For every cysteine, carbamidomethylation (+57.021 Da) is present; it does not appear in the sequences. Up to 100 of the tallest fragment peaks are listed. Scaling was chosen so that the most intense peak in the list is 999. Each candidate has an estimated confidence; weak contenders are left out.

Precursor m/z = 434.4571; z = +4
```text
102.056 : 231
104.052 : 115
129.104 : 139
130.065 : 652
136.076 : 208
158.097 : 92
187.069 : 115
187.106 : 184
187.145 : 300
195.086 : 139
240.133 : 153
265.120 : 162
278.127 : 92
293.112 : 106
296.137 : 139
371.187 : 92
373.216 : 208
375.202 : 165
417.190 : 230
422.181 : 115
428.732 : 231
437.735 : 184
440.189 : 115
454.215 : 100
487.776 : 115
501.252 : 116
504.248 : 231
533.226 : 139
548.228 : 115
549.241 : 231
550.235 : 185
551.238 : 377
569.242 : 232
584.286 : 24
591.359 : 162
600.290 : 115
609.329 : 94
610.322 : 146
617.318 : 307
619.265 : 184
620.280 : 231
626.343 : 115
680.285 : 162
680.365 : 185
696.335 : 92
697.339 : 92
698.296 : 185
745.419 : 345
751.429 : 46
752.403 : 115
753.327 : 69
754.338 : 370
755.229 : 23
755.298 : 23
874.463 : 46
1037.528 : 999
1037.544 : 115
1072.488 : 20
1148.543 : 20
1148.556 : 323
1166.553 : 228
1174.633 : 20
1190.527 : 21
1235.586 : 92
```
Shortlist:
1) GHTWSEYEKLEAER (0.99)
Modifications: none; Molecular formula: C76H111N21O26; Mass error: -0.9 ppm; Cleavages seen: 9 of 13; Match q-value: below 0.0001; Residues the ladder does not order: G1-H2, W4-S5, A12-R14
Assignments: 375.202: y3, 504.248: y4, 617.318: y5, 745.419: y6, 373.216: y6^2+, 874.463: y7, 437.735: y7^2+, 1037.528: y8, 1166.553: y9, 195.086: b2, 296.137: b3, 569.242: b5, 698.296: b6, 454.215: b11^3+, 600.290: y5-NH3, 428.732: y7-H2O^2+, 1148.556: y9-H2O, 1235.586: y10-H2O, 278.127: b3-H2O, 551.238: b5-H2O, 680.285: b6-H2O, 422.181: b7-H2O^2+, 265.120: int(EY-CO), 293.112: int(EY), 102.056: imm E, 136.076: imm Y

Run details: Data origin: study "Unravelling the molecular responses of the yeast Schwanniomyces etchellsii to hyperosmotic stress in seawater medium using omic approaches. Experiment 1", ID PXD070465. Protein digestion was performed with trypsin. MS used: TripleTOF 6600+.